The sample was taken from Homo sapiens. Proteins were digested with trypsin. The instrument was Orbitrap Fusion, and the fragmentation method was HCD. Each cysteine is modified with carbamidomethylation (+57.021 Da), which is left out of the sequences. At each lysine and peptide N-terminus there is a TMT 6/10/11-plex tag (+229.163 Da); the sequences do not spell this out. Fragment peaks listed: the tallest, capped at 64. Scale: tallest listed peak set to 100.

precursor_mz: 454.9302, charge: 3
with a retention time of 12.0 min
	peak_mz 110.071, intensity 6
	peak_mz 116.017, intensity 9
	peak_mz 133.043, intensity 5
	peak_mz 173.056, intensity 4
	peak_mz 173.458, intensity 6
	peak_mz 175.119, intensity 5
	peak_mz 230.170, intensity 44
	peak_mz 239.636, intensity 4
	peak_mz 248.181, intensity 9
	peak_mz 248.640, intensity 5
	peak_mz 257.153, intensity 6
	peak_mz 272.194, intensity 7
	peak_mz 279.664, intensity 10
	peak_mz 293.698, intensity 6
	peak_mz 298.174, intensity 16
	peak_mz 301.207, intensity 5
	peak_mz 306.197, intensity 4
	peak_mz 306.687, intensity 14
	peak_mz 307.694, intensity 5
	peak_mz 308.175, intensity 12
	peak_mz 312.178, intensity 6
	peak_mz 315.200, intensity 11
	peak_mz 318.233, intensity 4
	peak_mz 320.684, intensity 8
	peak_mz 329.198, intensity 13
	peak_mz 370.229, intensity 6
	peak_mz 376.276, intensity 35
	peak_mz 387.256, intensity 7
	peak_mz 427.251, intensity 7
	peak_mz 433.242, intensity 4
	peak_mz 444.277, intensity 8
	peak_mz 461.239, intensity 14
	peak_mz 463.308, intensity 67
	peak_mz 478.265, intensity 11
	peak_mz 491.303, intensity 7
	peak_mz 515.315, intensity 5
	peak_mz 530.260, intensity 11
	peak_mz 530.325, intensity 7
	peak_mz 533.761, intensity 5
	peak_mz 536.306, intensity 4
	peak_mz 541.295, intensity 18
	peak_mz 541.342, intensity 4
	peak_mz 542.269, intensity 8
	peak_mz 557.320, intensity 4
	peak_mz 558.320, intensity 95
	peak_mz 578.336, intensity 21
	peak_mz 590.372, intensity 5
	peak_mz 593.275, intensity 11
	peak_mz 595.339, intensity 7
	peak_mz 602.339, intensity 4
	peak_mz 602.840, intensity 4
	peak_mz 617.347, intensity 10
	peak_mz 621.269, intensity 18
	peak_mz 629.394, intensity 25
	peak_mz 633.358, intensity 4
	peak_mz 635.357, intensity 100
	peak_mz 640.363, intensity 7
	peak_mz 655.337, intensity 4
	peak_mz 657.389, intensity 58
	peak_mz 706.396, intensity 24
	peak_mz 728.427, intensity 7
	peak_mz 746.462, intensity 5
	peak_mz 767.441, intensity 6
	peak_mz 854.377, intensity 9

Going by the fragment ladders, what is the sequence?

The 3+ precursor ion, m/z 454.9302, has neutral mass 1361.769 Da.

Here is the y series, read from the C-terminus and starting from water plus a proton (19.018):
y1 376.276: +357.258 = K(+229.16)
y2 463.308: +87.032 = S
y3 578.336: +115.028 = D
y4 635.357: +57.021 = G
y5 706.396: +71.039 = A
Delta (MH+ - last y): 656.38 = a stretch that the mass alone does not identify

With a proton (1.007) as the starting point, the b ladder from the N-terminus reads:
b1 387.256: +386.249 = R(+0.98) with the terminal +229.16
b2 444.277: +57.021 = G
b3 558.320: +114.043 = N
b4 657.389: +99.069 = V
b5 728.427: +71.038 = A

The peptide that matches is R[Deamidated]GNVAGDSK, with a calculated mass of 1361.767 Da.

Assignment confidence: probable
Peak assignments: {"y4": 635.357, "b3": 558.320, "y2": 463.308, "b4": 657.389, "cleaved tag": 230.170, "y1": 376.276, "a4": 629.394, "y5": 706.396, "y3": 578.336, "b3-NH3": 541.295, "b4^2": 329.198, "y4-H2O": 617.347, "b3^2": 279.664, "b2": 444.277, "b4-NH3^2": 320.684, "b5": 728.427, "a3": 530.325, "b2-NH3": 427.251, "b1": 387.256, "b4-NH3": 640.363, "b6-H2O": 767.441, "int GD": 173.056}